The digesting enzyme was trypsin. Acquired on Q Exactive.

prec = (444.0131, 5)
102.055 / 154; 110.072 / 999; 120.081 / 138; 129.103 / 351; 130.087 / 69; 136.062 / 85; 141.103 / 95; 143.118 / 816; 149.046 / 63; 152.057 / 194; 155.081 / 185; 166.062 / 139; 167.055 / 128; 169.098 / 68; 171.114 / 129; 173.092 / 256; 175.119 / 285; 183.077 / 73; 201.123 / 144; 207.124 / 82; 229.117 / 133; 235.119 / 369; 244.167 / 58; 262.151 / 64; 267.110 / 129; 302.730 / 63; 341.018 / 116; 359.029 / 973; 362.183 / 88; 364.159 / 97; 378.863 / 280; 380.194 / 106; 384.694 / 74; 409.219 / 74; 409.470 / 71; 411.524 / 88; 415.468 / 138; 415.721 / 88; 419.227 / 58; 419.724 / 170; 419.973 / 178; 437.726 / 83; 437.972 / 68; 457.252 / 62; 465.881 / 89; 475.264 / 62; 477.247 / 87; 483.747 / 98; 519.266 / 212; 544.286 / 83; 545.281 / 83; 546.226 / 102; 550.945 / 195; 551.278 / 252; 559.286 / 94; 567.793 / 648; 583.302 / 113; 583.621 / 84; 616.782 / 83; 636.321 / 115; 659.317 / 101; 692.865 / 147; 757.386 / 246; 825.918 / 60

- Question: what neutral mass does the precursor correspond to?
  Applying (m/z − 1.00728) × 5 yields 2215.029 Da.

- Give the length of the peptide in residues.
  19 residues long.

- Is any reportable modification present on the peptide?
  Yes, it bears phosphorylation on S15.

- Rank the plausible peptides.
  1) AVEAPHEIHPAERHS(ph)NVSR 0.90
2) AVEAPHEIHPAERHSNVS(ph)R 0.10
Too few site-determining ions to place the modification firmly.

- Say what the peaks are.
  [(175.119, "y1"), (262.151, "y2"), (475.264, "y4"), (616.782, "y10^2+"), (411.524, "y10^3+"), (171.114, "b2"), (457.252, "y4-18"), (544.286, "y5-98"), (419.227, "y7-98^2+"), (519.266, "y9-98^2+"), (636.321, "y11-98^2+"), (692.865, "y12-98^2+"), (757.386, "y13-98^2+"), (825.918, "y14-98^2+"), (483.747, "b9-18^2+"), (567.793, "b11-18^2+"), (143.118, "a2"), (362.183, "internal HEI-18"), (380.194, "internal HEI"), (477.247, "internal PHEI"), (102.055, "imm. E"), (110.072, "imm. H")]

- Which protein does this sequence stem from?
  Morphogenesis protein (NCU07481, Q7SG59), residues 729 to 747.

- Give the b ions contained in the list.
  b2.

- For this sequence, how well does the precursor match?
  The calculated m/z comes out at 444.0130, for an error of +0.3 ppm.

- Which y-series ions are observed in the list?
  y1, y2, y4 and y10.